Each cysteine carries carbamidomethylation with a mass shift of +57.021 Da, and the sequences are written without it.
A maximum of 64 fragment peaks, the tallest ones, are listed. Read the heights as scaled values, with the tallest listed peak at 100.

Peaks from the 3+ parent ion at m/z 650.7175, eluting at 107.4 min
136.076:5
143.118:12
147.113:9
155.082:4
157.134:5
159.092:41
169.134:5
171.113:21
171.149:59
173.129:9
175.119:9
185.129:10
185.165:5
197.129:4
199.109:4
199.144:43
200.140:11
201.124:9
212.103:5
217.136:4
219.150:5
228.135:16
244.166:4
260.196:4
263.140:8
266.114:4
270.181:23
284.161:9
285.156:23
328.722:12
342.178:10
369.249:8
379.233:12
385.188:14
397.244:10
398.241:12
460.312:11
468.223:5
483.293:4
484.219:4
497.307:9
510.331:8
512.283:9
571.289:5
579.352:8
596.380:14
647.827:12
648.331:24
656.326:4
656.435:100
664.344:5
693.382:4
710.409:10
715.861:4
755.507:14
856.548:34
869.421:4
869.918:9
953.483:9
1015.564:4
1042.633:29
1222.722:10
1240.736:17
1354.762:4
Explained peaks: 147.11 y1, 260.20 y2, 460.31 y4, 656.44 y6, 328.72 y6++, 755.51 y7, 856.55 y8, 1042.63 y9, 1240.74 y11, 1354.76 y12, 199.14 b2, 270.18 b3, 369.25 b4, 483.29 b5, 596.38 b6, 710.41 b7, 1222.72 y11-H2O, 579.35 b6-NH3, 693.38 b7-NH3, 171.15 a2, 143.12 internal VA-CO, 169.13 internal VP-CO, 171.11 internal VA, 173.13 internal TV-CO, 197.13 internal VP, 199.11 internal PT, 200.14 internal NI-CO, 201.12 internal TV, 212.10 internal NP, 228.14 internal NI, 284.16 internal PVS, 285.16 internal AVN, 342.18 internal NIN, 385.19 internal PTW, 397.24 internal TVPV, 398.24 internal AVNI, 510.33 internal PVSII, 159.09 W immonium
Interpretation: VVAVNINPTWTVPVSIIK (confidence 0.99)
PTMs: none
Elemental formula: C92H152N22O24
Precursor mass error: -2.2 ppm
Matched intensity: 78%
Bond coverage: 13 of 17
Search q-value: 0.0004
Neutral mass: 1949.131 Da

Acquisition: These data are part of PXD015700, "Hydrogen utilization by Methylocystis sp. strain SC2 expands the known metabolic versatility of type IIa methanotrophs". Species sampled: Methylocystis hydrogenophila. Proteins were proteolysed with trypsin. Run on Q Exactive.